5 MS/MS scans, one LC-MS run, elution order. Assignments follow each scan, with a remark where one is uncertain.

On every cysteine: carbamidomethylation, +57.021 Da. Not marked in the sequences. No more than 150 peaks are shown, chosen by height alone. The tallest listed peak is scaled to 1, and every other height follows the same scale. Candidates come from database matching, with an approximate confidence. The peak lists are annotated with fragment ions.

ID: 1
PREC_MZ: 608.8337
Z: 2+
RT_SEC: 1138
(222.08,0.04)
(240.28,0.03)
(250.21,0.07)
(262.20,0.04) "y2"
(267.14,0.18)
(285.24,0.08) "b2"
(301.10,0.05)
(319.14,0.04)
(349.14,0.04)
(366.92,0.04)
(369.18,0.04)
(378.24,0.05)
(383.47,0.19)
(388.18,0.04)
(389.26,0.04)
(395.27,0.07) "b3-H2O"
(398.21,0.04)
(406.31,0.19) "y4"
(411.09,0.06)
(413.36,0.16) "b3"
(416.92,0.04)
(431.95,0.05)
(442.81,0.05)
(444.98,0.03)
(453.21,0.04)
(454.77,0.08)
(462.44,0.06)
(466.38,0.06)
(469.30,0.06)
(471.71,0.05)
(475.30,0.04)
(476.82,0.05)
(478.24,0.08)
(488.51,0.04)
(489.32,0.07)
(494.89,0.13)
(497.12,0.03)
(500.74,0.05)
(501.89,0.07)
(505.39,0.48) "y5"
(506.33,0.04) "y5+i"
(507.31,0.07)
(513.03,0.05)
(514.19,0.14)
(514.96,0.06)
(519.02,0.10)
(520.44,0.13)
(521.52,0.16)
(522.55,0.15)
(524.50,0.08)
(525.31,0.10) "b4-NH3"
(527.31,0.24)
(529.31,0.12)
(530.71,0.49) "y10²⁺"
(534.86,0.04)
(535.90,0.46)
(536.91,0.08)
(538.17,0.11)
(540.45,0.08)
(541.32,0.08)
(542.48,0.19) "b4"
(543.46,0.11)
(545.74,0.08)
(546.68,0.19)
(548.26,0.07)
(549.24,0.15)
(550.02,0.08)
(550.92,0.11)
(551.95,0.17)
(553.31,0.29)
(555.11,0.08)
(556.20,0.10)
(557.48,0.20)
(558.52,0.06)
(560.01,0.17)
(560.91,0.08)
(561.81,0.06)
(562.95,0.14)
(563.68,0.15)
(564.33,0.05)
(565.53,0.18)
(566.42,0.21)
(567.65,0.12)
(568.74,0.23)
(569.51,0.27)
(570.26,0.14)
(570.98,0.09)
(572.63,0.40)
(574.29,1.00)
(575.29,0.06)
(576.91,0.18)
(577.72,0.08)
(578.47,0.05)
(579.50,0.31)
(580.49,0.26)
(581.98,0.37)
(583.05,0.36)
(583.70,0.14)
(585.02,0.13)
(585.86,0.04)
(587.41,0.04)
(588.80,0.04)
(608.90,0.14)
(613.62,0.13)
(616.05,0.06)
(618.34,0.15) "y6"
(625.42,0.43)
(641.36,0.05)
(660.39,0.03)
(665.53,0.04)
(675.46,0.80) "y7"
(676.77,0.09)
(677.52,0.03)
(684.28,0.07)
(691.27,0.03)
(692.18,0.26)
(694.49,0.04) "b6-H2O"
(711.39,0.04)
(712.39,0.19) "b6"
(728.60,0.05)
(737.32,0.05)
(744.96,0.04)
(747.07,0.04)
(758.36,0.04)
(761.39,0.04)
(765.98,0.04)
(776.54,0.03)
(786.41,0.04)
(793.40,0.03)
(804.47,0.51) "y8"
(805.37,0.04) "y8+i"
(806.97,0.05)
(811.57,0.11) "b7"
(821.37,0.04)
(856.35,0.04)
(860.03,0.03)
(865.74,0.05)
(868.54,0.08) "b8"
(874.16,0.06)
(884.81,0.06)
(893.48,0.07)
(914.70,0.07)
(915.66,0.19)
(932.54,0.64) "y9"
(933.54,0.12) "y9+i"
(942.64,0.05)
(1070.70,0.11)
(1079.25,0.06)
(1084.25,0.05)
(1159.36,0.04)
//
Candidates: {"K[Formyl]KQEGIVGSSR": "possible, 50%", "KK[Formyl]QEGIVGSSR": "unlikely, 20%", "[Formyl]-KKQEGIVGSSR": "unlikely, 15%"}

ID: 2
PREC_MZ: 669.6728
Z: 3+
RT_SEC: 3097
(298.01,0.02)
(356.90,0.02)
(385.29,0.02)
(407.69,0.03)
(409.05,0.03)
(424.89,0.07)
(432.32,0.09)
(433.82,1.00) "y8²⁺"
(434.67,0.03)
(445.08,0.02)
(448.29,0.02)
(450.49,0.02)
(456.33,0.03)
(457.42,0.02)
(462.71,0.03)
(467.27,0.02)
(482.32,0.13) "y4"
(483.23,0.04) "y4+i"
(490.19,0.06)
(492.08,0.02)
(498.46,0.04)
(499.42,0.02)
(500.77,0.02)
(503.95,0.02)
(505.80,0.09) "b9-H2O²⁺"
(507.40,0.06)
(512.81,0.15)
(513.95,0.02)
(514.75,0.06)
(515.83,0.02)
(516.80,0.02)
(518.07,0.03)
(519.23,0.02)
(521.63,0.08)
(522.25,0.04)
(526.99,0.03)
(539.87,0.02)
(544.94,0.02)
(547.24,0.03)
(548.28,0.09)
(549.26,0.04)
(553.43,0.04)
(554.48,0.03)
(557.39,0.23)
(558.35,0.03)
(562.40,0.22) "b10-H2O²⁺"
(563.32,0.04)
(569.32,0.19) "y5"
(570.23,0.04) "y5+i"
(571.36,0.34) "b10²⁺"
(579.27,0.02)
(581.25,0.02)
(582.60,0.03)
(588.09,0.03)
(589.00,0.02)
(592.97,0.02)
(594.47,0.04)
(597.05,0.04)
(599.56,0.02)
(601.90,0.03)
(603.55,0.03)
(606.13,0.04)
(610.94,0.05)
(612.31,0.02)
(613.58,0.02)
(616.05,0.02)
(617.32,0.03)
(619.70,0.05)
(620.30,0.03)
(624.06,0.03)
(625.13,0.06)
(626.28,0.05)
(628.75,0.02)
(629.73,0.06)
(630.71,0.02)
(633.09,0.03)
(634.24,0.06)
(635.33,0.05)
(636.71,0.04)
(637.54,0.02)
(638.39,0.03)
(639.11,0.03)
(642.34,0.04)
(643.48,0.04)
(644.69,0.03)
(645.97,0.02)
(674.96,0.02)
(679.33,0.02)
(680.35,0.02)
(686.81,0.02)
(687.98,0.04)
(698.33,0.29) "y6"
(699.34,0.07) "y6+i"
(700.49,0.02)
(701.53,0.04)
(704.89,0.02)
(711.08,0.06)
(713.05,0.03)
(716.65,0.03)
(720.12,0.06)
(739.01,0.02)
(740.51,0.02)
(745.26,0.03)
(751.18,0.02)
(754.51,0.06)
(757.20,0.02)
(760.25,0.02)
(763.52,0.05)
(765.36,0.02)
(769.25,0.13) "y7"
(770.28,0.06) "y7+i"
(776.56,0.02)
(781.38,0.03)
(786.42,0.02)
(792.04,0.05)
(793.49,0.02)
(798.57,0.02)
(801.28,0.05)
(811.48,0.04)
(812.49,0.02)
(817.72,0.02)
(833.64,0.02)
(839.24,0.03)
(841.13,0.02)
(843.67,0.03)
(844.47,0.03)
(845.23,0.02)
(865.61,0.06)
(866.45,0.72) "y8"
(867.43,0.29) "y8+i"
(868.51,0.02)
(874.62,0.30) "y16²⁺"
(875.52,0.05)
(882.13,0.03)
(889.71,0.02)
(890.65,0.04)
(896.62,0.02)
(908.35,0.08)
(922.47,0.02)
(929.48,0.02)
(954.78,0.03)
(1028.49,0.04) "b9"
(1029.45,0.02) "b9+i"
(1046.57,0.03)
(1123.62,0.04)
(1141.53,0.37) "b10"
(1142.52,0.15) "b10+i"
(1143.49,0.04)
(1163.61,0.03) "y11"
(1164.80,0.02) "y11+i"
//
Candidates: {"VCFAQHTPSLPAESPRPL": "confident, 99%"}

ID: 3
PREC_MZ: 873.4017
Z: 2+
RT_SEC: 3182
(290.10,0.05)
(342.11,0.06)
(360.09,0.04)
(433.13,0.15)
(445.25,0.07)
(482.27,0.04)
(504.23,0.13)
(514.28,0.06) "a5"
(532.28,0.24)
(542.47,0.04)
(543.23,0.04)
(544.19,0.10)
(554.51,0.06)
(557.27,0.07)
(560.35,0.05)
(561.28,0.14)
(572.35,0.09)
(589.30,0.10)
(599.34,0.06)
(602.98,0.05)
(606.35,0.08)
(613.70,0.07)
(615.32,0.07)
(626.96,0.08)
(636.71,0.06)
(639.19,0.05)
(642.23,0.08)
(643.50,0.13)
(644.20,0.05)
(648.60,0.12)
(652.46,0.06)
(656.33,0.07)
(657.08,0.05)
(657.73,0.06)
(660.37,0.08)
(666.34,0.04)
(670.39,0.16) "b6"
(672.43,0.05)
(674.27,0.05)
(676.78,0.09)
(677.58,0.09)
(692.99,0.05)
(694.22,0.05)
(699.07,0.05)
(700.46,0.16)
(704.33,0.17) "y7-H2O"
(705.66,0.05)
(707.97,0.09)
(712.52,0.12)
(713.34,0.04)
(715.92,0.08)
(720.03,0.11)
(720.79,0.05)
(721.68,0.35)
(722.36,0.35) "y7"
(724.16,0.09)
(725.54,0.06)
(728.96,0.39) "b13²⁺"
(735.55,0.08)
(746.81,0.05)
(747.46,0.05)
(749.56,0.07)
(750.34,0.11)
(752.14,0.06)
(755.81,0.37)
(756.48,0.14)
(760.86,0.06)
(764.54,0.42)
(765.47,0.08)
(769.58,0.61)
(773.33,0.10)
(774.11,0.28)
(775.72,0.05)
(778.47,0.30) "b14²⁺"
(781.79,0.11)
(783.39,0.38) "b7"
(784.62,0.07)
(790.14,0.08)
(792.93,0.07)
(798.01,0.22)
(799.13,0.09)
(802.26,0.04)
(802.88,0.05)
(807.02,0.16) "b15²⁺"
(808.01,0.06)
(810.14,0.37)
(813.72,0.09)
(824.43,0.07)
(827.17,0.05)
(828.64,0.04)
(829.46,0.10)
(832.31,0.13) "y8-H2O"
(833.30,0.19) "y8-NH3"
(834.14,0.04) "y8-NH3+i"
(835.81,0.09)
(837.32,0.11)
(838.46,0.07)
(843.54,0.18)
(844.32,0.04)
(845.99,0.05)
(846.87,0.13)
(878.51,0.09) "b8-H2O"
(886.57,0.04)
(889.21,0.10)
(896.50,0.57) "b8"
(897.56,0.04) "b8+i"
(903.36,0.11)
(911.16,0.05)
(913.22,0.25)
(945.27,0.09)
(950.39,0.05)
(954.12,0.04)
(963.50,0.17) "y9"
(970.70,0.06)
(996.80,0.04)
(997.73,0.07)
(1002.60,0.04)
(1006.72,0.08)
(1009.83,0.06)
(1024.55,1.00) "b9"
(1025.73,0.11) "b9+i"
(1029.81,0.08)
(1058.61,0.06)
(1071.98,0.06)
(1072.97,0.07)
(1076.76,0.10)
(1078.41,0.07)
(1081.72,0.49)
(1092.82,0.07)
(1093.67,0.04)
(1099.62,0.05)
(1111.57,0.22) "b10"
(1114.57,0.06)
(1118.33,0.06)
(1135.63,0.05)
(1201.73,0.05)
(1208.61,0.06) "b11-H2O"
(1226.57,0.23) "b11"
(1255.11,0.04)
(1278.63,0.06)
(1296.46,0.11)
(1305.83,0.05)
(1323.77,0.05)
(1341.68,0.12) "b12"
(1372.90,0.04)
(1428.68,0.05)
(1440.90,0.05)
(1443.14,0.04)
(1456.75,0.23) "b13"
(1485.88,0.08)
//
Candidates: {"LFGHSQLLQSDDDVGD": "confident, 99%"}

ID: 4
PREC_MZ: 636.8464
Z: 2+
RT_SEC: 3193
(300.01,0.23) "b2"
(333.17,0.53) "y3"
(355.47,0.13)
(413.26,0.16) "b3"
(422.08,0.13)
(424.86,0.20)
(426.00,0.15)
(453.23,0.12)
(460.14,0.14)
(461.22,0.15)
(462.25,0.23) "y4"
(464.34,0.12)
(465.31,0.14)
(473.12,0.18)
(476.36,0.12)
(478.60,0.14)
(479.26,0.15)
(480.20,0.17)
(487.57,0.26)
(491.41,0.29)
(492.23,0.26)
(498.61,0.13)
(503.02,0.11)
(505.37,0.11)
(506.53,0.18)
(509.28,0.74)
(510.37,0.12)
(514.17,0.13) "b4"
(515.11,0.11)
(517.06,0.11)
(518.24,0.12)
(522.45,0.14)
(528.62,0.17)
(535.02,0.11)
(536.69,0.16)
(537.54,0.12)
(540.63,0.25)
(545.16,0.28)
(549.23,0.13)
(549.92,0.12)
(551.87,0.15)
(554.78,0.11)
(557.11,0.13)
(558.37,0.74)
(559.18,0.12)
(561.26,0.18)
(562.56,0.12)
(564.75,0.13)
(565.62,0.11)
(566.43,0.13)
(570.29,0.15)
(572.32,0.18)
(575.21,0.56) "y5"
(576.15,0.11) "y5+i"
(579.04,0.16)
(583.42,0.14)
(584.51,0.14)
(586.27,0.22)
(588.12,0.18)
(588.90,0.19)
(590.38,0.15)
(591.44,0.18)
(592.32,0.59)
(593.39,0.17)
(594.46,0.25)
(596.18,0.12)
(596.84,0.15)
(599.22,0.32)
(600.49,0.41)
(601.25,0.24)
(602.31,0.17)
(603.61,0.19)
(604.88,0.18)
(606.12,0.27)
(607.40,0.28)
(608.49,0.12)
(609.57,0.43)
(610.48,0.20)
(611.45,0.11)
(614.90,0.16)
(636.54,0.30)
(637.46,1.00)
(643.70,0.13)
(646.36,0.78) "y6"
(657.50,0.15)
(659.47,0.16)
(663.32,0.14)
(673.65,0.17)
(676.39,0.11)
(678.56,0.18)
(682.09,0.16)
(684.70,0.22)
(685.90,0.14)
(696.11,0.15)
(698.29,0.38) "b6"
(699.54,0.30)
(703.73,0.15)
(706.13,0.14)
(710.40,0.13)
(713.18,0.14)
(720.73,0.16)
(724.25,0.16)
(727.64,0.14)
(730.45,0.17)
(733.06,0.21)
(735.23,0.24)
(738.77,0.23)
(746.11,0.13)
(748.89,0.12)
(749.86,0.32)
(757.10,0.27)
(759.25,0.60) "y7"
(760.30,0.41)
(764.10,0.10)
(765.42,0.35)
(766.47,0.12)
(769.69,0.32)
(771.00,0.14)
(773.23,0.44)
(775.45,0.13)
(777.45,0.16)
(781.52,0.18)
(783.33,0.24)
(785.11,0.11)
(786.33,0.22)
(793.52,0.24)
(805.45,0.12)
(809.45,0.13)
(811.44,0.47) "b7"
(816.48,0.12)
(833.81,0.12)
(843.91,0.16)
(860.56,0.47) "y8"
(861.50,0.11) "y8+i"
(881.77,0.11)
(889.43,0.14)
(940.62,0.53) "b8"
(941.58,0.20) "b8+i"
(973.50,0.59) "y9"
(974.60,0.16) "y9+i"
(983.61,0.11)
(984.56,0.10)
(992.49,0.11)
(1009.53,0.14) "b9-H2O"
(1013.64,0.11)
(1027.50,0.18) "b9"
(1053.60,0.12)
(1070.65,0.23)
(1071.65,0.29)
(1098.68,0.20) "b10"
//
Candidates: {"[Formyl]-RDLTIAIESAR": "probable, 90%"}

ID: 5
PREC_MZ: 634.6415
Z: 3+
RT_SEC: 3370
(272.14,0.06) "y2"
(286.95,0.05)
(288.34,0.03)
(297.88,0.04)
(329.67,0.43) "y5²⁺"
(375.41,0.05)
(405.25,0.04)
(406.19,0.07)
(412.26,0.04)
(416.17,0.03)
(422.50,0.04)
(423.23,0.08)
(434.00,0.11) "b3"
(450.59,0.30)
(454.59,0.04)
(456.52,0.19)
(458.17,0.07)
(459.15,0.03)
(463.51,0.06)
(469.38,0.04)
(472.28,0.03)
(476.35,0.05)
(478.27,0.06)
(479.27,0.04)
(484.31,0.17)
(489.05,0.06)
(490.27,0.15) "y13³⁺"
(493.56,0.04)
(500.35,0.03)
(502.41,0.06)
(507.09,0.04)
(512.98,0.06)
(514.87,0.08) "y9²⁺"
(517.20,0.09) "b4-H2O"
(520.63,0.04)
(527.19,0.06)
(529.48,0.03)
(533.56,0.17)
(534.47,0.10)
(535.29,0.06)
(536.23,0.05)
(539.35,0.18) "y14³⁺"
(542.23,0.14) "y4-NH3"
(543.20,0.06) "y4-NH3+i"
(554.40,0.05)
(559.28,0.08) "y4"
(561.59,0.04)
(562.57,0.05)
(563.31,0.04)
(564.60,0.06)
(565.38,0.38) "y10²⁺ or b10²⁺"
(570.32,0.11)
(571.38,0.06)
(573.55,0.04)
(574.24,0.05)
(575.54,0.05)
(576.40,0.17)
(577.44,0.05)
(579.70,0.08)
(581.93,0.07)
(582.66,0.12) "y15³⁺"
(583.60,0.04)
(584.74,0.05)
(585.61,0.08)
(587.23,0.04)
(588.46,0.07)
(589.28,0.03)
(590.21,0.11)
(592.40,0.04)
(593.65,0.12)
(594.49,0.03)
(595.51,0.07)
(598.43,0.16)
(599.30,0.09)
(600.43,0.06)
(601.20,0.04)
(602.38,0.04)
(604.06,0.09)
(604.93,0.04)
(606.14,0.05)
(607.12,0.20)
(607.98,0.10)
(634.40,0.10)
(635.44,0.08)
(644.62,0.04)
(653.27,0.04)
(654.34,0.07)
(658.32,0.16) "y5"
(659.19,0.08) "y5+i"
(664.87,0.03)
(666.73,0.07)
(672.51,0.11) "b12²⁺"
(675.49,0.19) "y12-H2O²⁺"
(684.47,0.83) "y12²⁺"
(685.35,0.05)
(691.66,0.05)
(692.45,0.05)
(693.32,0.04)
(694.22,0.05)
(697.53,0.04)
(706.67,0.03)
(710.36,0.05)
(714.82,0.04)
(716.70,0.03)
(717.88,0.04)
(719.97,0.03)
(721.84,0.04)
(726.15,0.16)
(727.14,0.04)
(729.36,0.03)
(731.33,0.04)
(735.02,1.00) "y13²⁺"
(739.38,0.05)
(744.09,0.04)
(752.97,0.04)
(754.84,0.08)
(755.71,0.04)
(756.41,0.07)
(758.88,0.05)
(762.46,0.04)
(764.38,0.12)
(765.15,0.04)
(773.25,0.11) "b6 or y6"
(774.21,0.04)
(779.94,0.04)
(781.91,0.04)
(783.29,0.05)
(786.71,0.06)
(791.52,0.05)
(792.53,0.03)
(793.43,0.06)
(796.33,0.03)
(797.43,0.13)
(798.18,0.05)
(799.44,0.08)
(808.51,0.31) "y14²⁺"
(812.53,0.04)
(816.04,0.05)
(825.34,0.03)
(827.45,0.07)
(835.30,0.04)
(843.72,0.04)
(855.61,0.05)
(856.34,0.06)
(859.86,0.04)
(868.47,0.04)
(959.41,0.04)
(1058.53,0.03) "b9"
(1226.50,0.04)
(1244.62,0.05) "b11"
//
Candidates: {"[Formyl]-EEFTHTTLAADVMRPR": "probable, 85%", "something unlisted": "unlikely, 15%"}

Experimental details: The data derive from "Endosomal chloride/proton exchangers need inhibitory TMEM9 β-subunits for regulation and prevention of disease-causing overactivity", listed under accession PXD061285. Sample organism: Mus musculus. The study asks which proteins assemble with the endosomal chloride/proton exchangers ClC-3, ClC-4 and ClC-5, and identifies TMEM9 and TMEM9B as their beta-subunits. Membranes from mouse brains of several genotypes (wild type, transgenic Venus-ClC-3, TMEM9 or TMEM9B knockout) were solubilized and affinity-purified with several antibodies against TMEM9, TMEM9B or GFP, with control IgG as negative control, followed by mass spectrometry. Protease used: trypsin. Spectra were acquired by CID fragmentation; the instrument was LTQ Orbitrap Elite. The fragment scans are low resolution (about ±0.5 m/z).